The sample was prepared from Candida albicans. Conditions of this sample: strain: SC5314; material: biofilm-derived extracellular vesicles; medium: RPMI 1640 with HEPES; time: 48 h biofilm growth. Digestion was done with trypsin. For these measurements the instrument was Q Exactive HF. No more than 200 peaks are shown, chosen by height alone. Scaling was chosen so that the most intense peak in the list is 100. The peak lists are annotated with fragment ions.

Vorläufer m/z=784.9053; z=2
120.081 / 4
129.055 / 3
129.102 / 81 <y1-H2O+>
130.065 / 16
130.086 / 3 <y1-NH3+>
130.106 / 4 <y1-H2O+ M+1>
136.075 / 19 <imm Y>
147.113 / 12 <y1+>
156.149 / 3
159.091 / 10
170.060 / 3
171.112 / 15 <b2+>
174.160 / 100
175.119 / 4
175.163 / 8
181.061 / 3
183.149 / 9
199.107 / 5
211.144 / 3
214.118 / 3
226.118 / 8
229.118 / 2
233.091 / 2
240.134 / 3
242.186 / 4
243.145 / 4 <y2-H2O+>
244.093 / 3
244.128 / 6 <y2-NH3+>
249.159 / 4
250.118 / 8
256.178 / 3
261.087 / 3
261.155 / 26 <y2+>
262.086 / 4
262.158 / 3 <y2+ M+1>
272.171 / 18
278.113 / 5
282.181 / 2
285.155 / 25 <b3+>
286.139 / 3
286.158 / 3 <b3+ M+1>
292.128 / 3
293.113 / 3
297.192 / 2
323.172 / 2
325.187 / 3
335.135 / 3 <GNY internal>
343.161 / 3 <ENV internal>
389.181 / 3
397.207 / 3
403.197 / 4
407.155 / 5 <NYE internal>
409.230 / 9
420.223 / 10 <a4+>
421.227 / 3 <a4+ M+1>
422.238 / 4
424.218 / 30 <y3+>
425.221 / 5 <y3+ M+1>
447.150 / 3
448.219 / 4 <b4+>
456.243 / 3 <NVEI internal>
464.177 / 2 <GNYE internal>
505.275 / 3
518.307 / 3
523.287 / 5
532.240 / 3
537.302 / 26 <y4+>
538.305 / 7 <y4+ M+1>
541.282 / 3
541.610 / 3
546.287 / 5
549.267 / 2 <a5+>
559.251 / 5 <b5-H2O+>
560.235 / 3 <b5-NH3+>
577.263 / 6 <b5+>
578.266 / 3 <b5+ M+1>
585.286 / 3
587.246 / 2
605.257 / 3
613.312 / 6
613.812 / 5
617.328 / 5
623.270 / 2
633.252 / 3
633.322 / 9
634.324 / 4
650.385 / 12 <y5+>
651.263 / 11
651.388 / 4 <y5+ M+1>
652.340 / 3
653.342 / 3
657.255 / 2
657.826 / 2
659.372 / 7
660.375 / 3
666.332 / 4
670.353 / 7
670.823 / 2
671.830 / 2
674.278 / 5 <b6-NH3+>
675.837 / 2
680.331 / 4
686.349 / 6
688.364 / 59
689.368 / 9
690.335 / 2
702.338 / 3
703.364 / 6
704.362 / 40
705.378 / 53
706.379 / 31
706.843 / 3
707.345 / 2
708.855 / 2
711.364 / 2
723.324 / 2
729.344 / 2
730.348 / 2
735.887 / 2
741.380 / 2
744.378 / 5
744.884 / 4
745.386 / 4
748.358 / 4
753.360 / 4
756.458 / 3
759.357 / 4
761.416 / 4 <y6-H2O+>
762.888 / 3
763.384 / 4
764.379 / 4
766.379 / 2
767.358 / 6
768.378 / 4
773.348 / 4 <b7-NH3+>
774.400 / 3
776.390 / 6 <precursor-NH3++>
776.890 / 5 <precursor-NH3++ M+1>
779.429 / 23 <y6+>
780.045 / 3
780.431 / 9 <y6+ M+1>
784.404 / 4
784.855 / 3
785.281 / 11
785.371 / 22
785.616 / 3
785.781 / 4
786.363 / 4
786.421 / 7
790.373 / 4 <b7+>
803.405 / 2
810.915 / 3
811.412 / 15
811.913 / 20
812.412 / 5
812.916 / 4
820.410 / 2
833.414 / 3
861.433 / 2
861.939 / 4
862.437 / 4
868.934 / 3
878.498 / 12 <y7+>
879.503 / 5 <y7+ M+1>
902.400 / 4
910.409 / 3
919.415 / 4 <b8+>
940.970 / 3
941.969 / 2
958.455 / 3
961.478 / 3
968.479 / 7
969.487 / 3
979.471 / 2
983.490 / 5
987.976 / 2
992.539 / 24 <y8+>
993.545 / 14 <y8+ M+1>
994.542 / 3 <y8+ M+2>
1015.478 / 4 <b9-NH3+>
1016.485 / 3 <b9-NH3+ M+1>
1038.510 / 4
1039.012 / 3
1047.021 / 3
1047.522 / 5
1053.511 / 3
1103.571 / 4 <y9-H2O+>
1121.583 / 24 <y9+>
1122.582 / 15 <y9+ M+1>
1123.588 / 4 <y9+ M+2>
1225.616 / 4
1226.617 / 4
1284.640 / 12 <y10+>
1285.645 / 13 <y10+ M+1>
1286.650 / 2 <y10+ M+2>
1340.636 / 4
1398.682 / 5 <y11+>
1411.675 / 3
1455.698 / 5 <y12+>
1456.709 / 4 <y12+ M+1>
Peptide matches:
- LGNYENVEILYNK 99%
Mods: none
Calculated mass: 1567.7882 Da
Mass error: +5.0 ppm
Intensity explained: 39%
Cleavages seen: 12 of 12
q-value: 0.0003
Source protein: ATP synthase subunit gamma (ATP3, A0A1D8PRY3)
Residues the ladder does not order: none